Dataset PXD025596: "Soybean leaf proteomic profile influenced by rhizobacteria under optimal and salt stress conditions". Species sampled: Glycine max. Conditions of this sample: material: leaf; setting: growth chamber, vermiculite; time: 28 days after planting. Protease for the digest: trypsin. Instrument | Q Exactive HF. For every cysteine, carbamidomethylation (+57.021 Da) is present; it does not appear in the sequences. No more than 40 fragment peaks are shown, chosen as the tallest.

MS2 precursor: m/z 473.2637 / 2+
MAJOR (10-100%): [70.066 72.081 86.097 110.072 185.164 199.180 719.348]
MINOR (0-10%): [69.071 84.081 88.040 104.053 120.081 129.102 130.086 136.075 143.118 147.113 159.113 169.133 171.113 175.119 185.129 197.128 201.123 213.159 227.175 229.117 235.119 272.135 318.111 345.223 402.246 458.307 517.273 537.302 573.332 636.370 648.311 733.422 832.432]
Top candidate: ILAMDINR (confidence 0.99)
Elemental formula: C40H72N12O12S
Calculated monoisotopic mass: 944.5113 Da
Precursor mass error: +1.6 ppm
Intensity explained: 59%
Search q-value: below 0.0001
Order not fixed by the main ion series: I6-N7
Matched peaks:
- 86.097: immonium L/I
- 88.040: immonium D
- 104.053: immonium M
- 175.119: y1
- 185.129: int. LA
- 199.180: a2
- 201.123: int. DI-CO
- 227.175: b2
- 229.117: int. DI
- 272.135: y2-NH3
- 318.111: int. AMD
- 402.246: y3
- 517.273: y4
- 648.311: y5
- 719.348: y6
- 832.432: y7